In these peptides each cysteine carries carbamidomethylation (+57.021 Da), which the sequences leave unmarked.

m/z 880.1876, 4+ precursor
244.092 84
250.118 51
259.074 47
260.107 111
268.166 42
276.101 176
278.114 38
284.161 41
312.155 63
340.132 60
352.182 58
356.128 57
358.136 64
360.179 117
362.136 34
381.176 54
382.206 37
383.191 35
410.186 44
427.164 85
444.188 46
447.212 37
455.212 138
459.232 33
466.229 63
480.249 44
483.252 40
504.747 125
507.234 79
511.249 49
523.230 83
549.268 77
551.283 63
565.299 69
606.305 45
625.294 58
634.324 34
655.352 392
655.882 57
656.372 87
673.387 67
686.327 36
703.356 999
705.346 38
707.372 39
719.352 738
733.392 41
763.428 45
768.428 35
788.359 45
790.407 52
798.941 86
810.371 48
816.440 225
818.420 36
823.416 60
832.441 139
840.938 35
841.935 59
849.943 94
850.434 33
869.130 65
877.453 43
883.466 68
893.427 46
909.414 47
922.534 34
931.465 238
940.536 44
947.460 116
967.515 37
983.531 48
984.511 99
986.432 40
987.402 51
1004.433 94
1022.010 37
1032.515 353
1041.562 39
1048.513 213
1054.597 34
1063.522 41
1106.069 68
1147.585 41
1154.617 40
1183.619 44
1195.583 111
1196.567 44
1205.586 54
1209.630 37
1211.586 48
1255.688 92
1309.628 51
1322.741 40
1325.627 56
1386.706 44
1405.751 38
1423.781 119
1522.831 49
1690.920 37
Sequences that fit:
1. QM(+15.99)PAPDVATVAATSKLTPAVNENYTDIPVSNMR, 0.90
Modifications: oxidation on M2; Formula: C150H245N41O52S2; Precursor error: -0.4 ppm; Cleavages seen: 12 of 32; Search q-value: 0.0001; Observed mass: 3516.721 Da; Order not shown by the fragments: Q1-M2, P3-A4, P5-T17, P18-V20, N21-E22, S30-R33
Peak assignments:
m/z 703.356: y6
m/z 1032.515: y9
m/z 931.465: y8
m/z 816.440: y7
m/z 276.101: b2
m/z 1195.583: y10
m/z 849.943: b17++
m/z 427.164: b4-NH3
m/z 523.230: b5-H2O
m/z 507.234: y4
m/z 358.136: int NEN
m/z 312.155: int PDV
m/z 551.283: int PAPDVA
m/z 352.182: y6++
m/z 625.294: int PAVNEN
m/z 356.128: b3-NH3
m/z 381.176: int PAPD
m/z 790.407: b16-H2O++
m/z 1309.628: y11
m/z 511.249: int PAVNE
m/z 983.531: b20++
m/z 909.414: b9-H2O
m/z 259.074: b2-NH3
m/z 444.188: b4
m/z 606.305: y5
m/z 480.249: int PAPDV
m/z 268.166: int PAV
m/z 284.161: int PVS
m/z 382.206: int PAVN
m/z 686.327: y6-NH3
m/z 840.938: b17-H2O++
m/z 383.191: int APDV

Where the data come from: Species in the dataset: Leishmania tarentolae and Trypanosoma cruzi cruzi. Proteolysis: trypsin. Analysis was carried out on Q Exactive.